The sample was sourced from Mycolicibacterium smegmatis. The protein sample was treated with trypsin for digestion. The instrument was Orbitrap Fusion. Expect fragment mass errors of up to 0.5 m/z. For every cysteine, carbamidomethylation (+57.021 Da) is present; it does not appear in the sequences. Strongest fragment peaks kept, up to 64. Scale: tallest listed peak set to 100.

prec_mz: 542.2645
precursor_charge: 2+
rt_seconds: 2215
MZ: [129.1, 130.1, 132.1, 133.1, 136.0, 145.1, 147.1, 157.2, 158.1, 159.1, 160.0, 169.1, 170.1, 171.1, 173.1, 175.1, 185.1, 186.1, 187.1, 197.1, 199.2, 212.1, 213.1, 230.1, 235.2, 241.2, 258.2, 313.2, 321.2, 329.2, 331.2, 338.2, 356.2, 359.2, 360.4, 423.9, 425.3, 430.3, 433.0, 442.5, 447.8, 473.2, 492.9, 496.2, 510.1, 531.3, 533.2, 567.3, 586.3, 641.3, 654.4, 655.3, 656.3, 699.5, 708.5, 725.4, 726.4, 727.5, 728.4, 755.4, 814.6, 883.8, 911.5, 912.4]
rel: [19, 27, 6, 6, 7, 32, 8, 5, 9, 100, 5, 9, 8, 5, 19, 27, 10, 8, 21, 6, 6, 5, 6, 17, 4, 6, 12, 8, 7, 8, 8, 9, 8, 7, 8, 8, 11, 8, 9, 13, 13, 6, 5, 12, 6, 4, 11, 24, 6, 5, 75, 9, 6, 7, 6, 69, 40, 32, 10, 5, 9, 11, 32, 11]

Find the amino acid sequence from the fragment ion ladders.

Neutral mass 1082.514 Da (precursor m/z 542.2645, 2+).

Beginning at water plus a proton (19.018), read the y ions from the C-terminus:
y1 175.1: +156.1 = R
y2 338.2: +163.1 = Y
y3 425.3: +87.1 = S
y4 496.2: +70.9 = A
y5 567.3: +71.1 = A
y6 654.4: +87.1 = S
y7 725.4: +71.0 = A
y8 911.5: +186.1 = W
Subtracting the last y ion from MH+: 172.0 = perhaps A + T, or D + G (order unknown)

The b ions, taken from the N-terminus, build up from a proton (1.007):
b2 173.1: +172.1 = perhaps A + T, or D + G (order unknown)
b3 359.2: +186.1 = W
b4 430.3: +71.1 = A

Combined: [gap 172.1]WASAASYR. These steps give only the mass of each gap.

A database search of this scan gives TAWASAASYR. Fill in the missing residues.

- TA: calculated 172.085, observed 172.1
Peptide mass: 1082.515 Da (calculated).

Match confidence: secure
What each peak is: 136.0 = imm(Y) | 145.1 = a2+ | 157.2 = y1-H2O+ | 158.1 = y1-NH3+ | 159.1 = imm(W) | 173.1 = b2+ | 175.1 = y1+ | 321.2 = y2-NH3+ | 331.2 = a3+ | 338.2 = y2+ | 359.2 = b3+ | 425.3 = y3+ | 430.3 = b4+ | 496.2 = y4+ | 533.2 = prec-H2O++ | 567.3 = y5+ | 641.3 = b7-H2O+ | 654.4 = y6+ | 655.3 = y6+ isotope | 725.4 = y7+ | 726.4 = y7+ isotope | 911.5 = y8+ | 912.4 = y8+ isotope